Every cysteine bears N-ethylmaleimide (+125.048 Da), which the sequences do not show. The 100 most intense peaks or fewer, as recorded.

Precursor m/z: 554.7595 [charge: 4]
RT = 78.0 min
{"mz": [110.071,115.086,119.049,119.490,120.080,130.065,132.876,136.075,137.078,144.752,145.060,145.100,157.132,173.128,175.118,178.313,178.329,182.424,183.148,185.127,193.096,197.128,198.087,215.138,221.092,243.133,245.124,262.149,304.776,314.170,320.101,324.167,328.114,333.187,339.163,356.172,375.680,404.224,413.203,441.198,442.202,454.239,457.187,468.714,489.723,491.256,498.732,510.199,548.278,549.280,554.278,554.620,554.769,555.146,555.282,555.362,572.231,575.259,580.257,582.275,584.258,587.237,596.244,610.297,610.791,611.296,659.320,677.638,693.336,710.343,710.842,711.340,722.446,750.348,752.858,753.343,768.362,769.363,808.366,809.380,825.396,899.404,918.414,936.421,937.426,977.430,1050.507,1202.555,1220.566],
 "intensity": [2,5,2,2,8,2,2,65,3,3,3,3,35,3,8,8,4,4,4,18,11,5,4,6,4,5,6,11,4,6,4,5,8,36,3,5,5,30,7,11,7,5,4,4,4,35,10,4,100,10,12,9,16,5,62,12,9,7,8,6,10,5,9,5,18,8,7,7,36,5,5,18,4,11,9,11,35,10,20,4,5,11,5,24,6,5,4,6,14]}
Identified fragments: [(175.118, "y1 +R"), (262.149, "y2 +S"), (333.187, "y3 +A"), (404.224, "y4 +A"), (491.256, "y5 +S"), (548.278, "y6 +G"), (711.340, "y7 +Y"), (356.172, "y7^2"), (768.362, "y8 +G"), (899.404, "y9 +M"), (498.732, "y10^2 +P"), (584.258, "y13^2 +GGG"), (185.127, "b2 +AL"), (314.170, "b3 +E"), (580.257, "b5 +LE[Cation:Al]"), (693.336, "b6 +L"), (808.366, "b7 +D"), (936.421, "b8 +Q"), (1220.566, "b12"), (245.124, "y2-NH3"), (750.348, "y8-H2O"), (375.680, "y8-H2O^2"), (441.198, "y9-H2O^2"), (489.723, "y10-H2O^2"), (575.259, "y13-H2O^2"), (753.343, "y16-H2O^2"), (918.414, "b8-H2O"), (1202.555, "b12-H2O"), (157.132, "a2"), (145.060, "GS internal"), (193.096, "GY-CO internal"), (215.138, "LE-CO internal"), (221.092, "GY internal"), (243.133, "LE internal"), (136.075, "immonium Y"), (137.078, "immonium Y 13C"), (549.280, "y6 13C"), (769.363, "y8 13C"), (937.426, "b8 13C")]
Best match: ALELELDQIGGGPMGYGSAASR and an aluminium ion in place of three protons (+23.958 Da), position not fixed by the fragments - probable

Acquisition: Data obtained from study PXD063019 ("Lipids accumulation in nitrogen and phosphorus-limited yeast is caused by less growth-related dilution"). Species listed for the study: Yarrowia lipolytica and Rhodotorula toruloides. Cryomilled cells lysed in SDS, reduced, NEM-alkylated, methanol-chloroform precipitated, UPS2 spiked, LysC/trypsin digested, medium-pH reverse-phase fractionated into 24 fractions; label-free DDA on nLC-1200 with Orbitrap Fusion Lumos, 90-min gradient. Sample conditions: strain: IFO0880; material: cells; method: label-free data-dependent acquisition, Orbitrap Fusion Lumos. The protein sample was treated with trypsin for digestion. How were the ions fragmented? By HCD.